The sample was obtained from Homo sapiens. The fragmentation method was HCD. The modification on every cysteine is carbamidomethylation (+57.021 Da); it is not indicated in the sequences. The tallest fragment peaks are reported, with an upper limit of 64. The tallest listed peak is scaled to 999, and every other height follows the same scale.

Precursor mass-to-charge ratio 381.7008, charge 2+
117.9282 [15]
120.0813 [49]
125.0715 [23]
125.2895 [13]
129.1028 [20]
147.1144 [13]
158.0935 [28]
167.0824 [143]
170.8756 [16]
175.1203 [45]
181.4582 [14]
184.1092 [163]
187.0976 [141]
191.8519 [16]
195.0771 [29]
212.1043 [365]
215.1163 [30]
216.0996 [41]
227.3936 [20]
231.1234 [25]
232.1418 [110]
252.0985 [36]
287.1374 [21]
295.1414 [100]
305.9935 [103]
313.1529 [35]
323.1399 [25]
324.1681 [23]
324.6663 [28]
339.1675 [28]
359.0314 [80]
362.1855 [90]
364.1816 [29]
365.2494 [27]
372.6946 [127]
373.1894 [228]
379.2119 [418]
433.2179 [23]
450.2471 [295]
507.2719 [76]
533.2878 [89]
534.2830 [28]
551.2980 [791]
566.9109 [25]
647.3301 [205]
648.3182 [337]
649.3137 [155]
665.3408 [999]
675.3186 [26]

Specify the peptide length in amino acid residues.
Its length is 7 residues.

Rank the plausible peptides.
PNTAFGR (99%)

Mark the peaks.
120.0813  imm. F
158.0935  y1-NH3
175.1203  y1
184.1092  a2
195.0771  b2-NH3
212.1043  b2
215.1163  y2-NH3
216.0996  int(NT)
232.1418  y2
287.1374  int(NTA)
295.1414  b3-H2O
313.1529  b3
324.1681  y6-H2O 2+
362.1855  y3-NH3
372.6946  precursor-H2O 2+
373.1894  precursor-NH3 2+
379.2119  y3
433.2179  y4-NH3
450.2471  y4
533.2878  y5-H2O
551.2980  y5
647.3301  y6-H2O
648.3182  y6-NH3
665.3408  y6

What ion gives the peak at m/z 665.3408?
That's y6 at m/z 665.3408, in other words the last 6 residues (NTAFGR), charge 1+.

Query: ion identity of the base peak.
m/z 665.3408 corresponds to y6, i.e. the last 6 residues (NTAFGR), charge 1+.

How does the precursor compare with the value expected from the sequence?
Computed m/z 381.6983, giving +6.6 ppm error.